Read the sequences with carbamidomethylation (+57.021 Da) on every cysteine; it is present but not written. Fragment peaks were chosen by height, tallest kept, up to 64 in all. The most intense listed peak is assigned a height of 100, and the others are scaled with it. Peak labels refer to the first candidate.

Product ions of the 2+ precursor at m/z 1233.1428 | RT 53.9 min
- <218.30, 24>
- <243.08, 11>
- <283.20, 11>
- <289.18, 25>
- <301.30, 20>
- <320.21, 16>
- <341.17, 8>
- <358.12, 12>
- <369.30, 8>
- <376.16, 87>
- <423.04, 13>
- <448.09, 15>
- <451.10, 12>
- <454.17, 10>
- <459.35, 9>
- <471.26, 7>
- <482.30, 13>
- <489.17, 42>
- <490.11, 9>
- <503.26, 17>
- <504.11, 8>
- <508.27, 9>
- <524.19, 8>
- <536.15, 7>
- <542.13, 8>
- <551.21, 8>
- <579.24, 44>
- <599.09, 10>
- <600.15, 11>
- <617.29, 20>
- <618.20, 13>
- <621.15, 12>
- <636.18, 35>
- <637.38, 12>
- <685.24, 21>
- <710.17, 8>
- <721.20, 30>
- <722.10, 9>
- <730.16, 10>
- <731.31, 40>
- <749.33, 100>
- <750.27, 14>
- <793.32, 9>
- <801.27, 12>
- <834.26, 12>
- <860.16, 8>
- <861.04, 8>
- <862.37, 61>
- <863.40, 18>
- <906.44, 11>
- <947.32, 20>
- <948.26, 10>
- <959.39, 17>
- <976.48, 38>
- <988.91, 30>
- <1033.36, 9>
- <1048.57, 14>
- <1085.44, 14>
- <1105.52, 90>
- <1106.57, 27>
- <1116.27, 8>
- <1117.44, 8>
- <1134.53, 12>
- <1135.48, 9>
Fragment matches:
289.18,y3
358.12,y4-H2O
376.16,y4
448.09,b4
471.26,y5-H2O
489.17,y5
490.11,y5 M+1
551.21,a5
579.24,b5
617.29,y6
636.18,b6
637.38,b6 M+1
731.31,y7
749.33,b7
750.27,b7 M+1
862.37,b8
863.40,b8 M+1
947.32,y9
948.26,y9 M+1
959.39,b9-NH3
976.48,b9
988.91,b19++
1033.36,b10
1048.57,y10
1105.52,y11
1106.57,y11 M+1
1134.53,b11
1135.48,b11 M+1
Candidate: KGDFMGILNGTIIGTSENQLSAAK
Probability: 0.99
Calculated mass: 2464.2632 Da
Mass error: +3.2 ppm
Matched intensity: 66%
Protein match: Protein YloV (yloV, O34751)
Location: 470-493
Protein's organism: Bacillus subtilis
Neutral mass: 2464.271 Da

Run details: The sample under study is from Bacillus subtilis subsp. subtilis NCIB 3610 = ATCC 6051 = DSM 10. Experimental condition: strain: NCIB 3610; material: pellicle biofilm cells; time: 32 h. The enzyme used for digestion was trypsin. Acquired with HCD fragmentation. Fragment m/z values are accurate only to about 0.5.